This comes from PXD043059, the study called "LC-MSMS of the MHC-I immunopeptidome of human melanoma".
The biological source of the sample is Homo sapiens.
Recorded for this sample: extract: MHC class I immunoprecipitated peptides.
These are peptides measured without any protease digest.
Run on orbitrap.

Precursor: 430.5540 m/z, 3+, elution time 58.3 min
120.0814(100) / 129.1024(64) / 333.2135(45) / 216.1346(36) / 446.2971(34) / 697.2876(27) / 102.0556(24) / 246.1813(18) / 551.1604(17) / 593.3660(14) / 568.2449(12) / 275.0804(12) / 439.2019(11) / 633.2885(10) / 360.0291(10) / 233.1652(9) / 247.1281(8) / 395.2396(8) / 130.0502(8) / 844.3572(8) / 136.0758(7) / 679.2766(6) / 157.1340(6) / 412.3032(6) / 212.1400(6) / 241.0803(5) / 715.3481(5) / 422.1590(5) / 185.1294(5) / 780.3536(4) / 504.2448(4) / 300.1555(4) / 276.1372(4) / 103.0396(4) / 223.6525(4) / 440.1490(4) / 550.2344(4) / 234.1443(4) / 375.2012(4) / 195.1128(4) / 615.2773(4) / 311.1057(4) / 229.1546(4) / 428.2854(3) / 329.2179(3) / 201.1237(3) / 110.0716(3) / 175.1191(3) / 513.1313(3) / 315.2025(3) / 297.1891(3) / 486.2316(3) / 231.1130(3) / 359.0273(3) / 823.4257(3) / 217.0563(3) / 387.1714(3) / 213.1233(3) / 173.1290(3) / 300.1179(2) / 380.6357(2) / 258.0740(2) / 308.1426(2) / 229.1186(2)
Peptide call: KM(+15.99)YEEFLSKV
Estimated confidence: 0.99
Theoretical neutral mass: 1288.6373 Da | Precursor error: +2.2 ppm | Explained intensity: 65% | Bond coverage: 7 of 9 | Measured neutral mass: 1288.640 Da | Order taken from the database: K1-M2, K9-V10
Annotation: 120.0814: imm F | 333.2135: y3 | 216.1346: SK internal | 446.2971: y4 | 697.2876: b5 | 102.0556: imm E | 246.1813: y2 | 593.3660: y5 | 568.2449: b4 | 439.2019: b3 | 633.2885: b5-CH4SO | 844.3572: b6 | 136.0758: imm Y | 679.2766: b5-H2O | 212.1400: b2-CH4SO | 422.1590: YEE internal | 780.3536: b6-CH4SO | 504.2448: b4-CH4SO | 276.1372: b2 | 223.6525: y4++ | 440.1490: M(+15.99)YE internal | 550.2344: b4-H2O | 375.2012: b3-CH4SO | 311.1057: M(+15.99)Y internal | 229.1546: y2-NH3 | 428.2854: y4-H2O | 329.2179: LSK internal | 201.1237: LS internal | 315.2025: y3-H2O | 297.1891: y5++ | 173.1290: LS-CO internal